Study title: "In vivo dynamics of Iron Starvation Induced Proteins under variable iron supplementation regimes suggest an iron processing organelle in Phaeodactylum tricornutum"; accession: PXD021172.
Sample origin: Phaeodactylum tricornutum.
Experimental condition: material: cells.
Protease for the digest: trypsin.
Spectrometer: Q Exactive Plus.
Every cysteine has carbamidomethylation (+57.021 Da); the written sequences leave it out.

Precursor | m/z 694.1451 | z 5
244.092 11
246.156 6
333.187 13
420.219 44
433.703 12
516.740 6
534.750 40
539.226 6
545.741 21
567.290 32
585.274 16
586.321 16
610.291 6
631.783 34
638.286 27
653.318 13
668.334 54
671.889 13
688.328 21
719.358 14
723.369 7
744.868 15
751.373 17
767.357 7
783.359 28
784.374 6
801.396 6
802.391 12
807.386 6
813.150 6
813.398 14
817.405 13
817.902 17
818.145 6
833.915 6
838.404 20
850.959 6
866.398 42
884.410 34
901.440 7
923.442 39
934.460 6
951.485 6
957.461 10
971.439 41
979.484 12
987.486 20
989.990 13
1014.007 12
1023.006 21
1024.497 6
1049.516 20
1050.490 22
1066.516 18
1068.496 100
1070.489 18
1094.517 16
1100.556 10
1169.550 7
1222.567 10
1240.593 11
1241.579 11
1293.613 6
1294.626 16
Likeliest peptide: none found
Measured neutral mass: 3465.689 Da